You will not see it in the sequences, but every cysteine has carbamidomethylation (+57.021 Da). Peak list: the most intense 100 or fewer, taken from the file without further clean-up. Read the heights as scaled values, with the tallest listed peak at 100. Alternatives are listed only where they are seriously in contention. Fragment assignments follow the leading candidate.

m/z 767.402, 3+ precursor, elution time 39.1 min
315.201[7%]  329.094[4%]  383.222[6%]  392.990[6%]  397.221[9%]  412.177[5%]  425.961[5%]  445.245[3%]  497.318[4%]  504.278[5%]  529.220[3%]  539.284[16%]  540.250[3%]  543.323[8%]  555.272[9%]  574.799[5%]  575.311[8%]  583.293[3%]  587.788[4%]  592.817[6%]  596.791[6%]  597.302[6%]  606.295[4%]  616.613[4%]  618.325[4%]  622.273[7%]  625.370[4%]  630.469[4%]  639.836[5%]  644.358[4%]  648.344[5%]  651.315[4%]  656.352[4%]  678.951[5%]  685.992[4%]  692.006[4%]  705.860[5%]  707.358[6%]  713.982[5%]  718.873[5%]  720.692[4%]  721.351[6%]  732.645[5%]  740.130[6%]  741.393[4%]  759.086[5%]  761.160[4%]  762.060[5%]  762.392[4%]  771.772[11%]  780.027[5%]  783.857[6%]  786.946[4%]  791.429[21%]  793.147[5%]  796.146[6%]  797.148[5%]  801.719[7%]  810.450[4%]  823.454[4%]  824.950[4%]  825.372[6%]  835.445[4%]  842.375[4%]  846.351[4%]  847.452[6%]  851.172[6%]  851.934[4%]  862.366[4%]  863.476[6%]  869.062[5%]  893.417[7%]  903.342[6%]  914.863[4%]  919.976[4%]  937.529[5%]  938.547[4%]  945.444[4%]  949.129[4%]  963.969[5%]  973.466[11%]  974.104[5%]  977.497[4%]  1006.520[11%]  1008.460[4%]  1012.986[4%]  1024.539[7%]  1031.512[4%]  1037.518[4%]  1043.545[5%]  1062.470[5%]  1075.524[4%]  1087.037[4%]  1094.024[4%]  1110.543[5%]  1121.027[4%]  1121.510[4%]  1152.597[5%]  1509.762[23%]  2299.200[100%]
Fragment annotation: 315.201 y3 +PAK; 644.358 y6 +VTE; 791.429 y7 +F; 1152.597 y10 +FDV; 973.466 y19(2+); 656.352 b6; 397.221 b7(2+) +H; 1006.520 b10 +VGG; 539.284 b11(2+) +A; 574.799 b12(2+) +A; 648.344 b13(2+) +F; 705.860 b14(2+) +D; 1509.762 b15 +V; 639.836 b13-NH3(2+); 919.976 b18-H2O(2+)
Potential peptides:
1) KLLDEGHVGGAAFDVFVTEPAK [45%]
2) KLLDEGHVGGAAFDVFTVEPAK [45%]
Measured neutral mass: 2299.184 Da

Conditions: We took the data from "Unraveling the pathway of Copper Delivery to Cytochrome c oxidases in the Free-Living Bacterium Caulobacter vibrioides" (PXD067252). Organism of origin: Caulobacter vibrioides NA1000. Enzyme used for proteolysis: trypsin. Spectrometer: timsTOF Pro.